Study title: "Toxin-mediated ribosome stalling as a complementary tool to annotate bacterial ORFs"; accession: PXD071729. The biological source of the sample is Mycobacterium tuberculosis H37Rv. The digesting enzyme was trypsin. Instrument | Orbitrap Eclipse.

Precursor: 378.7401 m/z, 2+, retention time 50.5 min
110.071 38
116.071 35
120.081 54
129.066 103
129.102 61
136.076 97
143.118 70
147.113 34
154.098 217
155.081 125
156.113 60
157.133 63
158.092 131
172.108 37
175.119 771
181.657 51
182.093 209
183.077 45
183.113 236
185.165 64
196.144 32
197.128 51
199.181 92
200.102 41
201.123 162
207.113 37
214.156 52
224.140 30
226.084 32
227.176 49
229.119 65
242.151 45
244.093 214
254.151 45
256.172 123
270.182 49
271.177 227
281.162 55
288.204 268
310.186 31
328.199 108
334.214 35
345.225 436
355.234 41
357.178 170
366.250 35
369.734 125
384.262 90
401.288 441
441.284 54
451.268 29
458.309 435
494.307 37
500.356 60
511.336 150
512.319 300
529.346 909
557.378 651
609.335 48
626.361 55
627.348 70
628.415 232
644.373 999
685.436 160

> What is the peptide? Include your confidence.
QAVIGLR (0.90)

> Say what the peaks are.
m/z 158.09: y1-NH3
m/z 172.11: a2
m/z 175.12: y1
m/z 182.09: b2-H2O
m/z 183.08: b2-NH3
m/z 200.10: b2
m/z 270.18: int(VIG)
m/z 271.18: a3
m/z 281.16: b3-H2O
m/z 288.20: y2
m/z 328.20: y3-NH3
m/z 345.23: y3
m/z 369.73: prec-H2O 2+
m/z 441.28: y4-NH3
m/z 451.27: b5-H2O
m/z 458.31: y4
m/z 557.38: y5
m/z 628.42: y6

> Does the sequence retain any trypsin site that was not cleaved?
None present.

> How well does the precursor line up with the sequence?
m/z calculated: 378.7400. Resulting error: +0.4 ppm.

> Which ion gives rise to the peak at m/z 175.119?
m/z: 175.119 | Ion: y1 | Description: the last residue (R), charge 1+

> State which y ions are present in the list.
y1, y2, y3, y4, y5 and y6.